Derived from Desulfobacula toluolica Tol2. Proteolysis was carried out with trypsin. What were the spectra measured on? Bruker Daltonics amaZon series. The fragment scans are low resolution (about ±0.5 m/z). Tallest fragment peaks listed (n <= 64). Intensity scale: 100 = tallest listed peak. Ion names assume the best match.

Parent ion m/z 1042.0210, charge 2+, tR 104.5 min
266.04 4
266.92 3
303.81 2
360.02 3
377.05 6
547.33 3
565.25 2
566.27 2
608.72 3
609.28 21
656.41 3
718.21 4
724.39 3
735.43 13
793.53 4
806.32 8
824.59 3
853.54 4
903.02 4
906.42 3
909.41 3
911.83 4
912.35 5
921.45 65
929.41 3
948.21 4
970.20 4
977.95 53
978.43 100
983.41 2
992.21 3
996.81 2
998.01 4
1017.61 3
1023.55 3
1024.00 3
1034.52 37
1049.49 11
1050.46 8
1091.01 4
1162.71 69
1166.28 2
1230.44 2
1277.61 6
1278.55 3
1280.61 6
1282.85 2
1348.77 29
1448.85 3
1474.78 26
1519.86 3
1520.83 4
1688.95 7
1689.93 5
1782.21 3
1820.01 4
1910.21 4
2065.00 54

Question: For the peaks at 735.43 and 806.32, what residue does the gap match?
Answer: Difference 70.89, in line with alanine (A) (residue mass 71.04).

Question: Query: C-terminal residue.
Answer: R = arginine.

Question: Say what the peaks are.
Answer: b(2) 266.04, b(3)-H2O 377.05, b(5)-H2O 547.33, b(5) 565.25, b(11)²⁺ 566.27, y(5) 609.28, b(7) 735.43, b(8) 806.32, y(7) 853.54, y(17)²⁺ 909.41, b(9) 921.45, y(18)²⁺ 978.43, b(10)-NH3 1017.61, b(10) 1034.52, y(9) 1049.49, y(9) isotope 1050.46, y(10) 1162.71, y(11) 1277.61, y(11) isotope 1278.55, y(12) 1348.77, b(14) 1474.78, y(16) 1688.95, y(16) isotope 1689.93

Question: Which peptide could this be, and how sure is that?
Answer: KHEGIAVADIPVEDAYSIR
Estimated confidence: 99%

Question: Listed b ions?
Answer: b2, b5, b7, b8, b9, b10, b11 and b14.